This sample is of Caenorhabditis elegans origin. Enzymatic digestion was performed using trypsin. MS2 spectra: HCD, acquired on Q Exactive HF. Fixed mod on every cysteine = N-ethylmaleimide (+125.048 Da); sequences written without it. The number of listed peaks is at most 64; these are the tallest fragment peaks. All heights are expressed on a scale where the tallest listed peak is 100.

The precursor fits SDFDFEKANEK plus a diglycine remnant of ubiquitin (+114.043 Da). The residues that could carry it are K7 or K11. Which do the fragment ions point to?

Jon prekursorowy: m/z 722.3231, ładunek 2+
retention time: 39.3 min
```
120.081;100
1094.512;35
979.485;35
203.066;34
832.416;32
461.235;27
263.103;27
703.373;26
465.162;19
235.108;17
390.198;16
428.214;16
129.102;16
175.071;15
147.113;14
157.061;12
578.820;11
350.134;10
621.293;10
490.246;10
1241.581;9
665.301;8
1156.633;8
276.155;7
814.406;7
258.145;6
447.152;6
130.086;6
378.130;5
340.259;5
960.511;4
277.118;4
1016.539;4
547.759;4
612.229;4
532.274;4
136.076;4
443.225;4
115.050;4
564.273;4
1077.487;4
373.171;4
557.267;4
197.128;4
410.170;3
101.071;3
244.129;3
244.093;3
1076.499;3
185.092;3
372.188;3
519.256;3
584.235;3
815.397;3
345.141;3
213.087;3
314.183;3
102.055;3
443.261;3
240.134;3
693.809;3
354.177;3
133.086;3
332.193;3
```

The site of modification is K7; the peptide is SDFDFEK[+114.0429]ANEK. y1 at 147.113, y2 at 276.155 and y4 at 461.235 can be explained by K7 but not by K11.

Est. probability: 0.99
What each peak is:
120.081 → immonium F
1094.512 → y8
979.485 → y7
203.066 → b2
832.416 → y6
461.235 → y4
263.103 → internal DF
703.373 → y5
465.162 → b4
235.108 → internal DF-CO
390.198 → y3
129.102 → y1-H2O
175.071 → a2
147.113 → y1
350.134 → b3
621.293 → y9++
490.246 → y7++
1241.581 → y9
276.155 → y2
814.406 → y6-H2O
258.145 → y2-H2O
447.152 → b4-H2O
130.086 → y1-NH3
378.130 → internal DFD
277.118 → internal FE
547.759 → y8++
612.229 → b5
443.225 → y4-H2O
1077.487 → y8-NH3
373.171 → y3-NH3
557.267 → internal EK[+114.0429]AN
410.170 → internal FDF
244.093 → internal NE
1076.499 → y8-H2O
372.188 → y3-H2O
519.256 → internal FEK[+114.0429]
584.235 → a5
815.397 → y6-NH3
314.183 → internal K[+114.0429]A
102.055 → immonium E